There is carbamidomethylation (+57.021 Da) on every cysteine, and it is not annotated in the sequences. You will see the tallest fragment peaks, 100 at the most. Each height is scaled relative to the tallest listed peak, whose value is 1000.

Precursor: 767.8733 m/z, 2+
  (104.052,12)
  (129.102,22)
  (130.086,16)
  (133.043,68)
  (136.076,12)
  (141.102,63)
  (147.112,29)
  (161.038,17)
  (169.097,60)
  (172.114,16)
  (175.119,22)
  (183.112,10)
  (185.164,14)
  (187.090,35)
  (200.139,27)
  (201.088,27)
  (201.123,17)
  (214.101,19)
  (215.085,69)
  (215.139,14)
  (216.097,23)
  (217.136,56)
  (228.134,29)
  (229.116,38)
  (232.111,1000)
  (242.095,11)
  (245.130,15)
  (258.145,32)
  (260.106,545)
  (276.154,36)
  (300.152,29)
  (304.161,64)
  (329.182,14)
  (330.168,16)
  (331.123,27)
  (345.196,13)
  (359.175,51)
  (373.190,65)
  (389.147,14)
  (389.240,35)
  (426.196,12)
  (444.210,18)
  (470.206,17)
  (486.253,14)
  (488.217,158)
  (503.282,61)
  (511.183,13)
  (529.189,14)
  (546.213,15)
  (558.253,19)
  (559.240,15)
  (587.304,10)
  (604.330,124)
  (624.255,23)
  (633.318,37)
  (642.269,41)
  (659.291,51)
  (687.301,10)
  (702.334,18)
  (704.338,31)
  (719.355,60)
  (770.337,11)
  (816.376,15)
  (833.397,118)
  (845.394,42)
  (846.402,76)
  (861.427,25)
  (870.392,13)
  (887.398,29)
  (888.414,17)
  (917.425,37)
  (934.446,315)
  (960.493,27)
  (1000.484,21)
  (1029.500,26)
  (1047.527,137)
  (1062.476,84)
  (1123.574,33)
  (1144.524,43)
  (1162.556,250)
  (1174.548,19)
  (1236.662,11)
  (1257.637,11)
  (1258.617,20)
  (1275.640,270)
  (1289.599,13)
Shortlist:
  CVIDITNDTNLEK (prob. 99%)
Chemical formula: C63H107N17O25S
Calculated mass: 1533.7345 Da
Error: -1.6 ppm
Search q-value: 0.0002
Precursor neutral mass: 1533.732 Da
Order not shown by the fragments: C1-V2
Annotated peaks:
y1-18	129.102
y1-17	130.086
a1	133.043
y1	147.112
int NL-28	200.139
int ID-28	201.123
int IT	215.139
int TN	216.097
int NL	228.134
int ID	229.116
a2	232.111
b2-18	242.095
y2-18	258.145
b2	260.106
y2	276.154
int ITN	329.182
int DIT	330.168
int TND	331.123
a3	345.196
b3	373.190
y3	389.240
int DITN	444.210
b4-18	470.206
y4-17	486.253
b4	488.217
y4	503.282
y5-17	587.304
y5	604.330
y6-17	702.334
y6	719.355
y7-17	816.376
y7	833.397
y8-17	917.425
y8	934.446
y9	1047.527
y10	1162.556
y11-18	1257.637
y11-17	1258.617
y11	1275.640

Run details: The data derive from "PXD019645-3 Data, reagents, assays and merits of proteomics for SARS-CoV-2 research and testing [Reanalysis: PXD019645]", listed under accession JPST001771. Recorded for this sample: material: cells. Digestion was done with trypsin. Mass spectrometer used: Orbitrap Fusion Lumos.